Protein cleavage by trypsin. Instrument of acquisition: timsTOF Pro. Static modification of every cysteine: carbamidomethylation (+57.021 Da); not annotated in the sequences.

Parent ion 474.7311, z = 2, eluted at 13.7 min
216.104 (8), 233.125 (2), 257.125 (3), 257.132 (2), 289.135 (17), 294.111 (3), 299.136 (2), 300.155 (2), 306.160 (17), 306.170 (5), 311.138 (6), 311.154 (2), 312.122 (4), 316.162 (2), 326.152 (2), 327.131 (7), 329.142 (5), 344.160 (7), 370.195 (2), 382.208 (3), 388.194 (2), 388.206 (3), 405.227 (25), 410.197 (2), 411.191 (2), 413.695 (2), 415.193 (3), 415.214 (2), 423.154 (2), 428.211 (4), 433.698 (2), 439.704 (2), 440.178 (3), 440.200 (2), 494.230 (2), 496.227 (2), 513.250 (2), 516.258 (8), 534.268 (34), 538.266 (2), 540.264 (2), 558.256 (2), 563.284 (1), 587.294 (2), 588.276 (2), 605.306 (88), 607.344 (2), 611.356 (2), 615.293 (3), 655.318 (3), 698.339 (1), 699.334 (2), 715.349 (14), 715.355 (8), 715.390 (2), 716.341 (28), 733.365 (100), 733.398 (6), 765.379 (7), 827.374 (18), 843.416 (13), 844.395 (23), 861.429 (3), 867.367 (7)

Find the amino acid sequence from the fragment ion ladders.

A neutral mass of 947.448 Da follows from the precursor at m/z 474.7311 with charge 2+.

From the C-terminus, the y series, with water plus one proton (19.018) as its origin:
y2 306.160: +287.142 = maybe M + R, or T + W; order not shown
y3 405.227: +99.067 = V
y4 534.268: +129.041 = E
y5 605.306: +71.038 = A
y6 733.365: +128.059 = Q
y7 861.429: +128.064 = Q
End of the y ladder to MH+: 87.03 = S

b ions: N-terminus first, starting mass one proton (1.007):
b(n) 344.160: +343.153 = a gap, left open
b(n) 415.193: +71.033 = A

Partial sequence: SQQAEV<287.142>.

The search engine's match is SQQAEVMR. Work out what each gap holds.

287.142: MR, 287.142 by calculation
Calculated mass 947.449 Da; observed 947.448 Da.

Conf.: secure
Fragment annotation: 257.125 -> internal-QQ, 289.135 -> y2-NH3, 300.155 -> internal-AEV, 306.160 -> y2, 316.162 -> a3, 327.131 -> b3-NH3, 344.160 -> b3, 388.206 -> y3-NH3, 405.227 -> y3, 415.193 -> b4, 428.211 -> internal-QAEV, 516.258 -> y4-H2O, 534.268 -> y4, 587.294 -> y5-H2O, 588.276 -> y5-NH3, 605.306 -> y5, 715.355 -> y6-H2O, 716.341 -> y6-NH3, 733.365 -> y6, 843.416 -> y7-H2O, 844.395 -> y7-NH3, 861.429 -> y7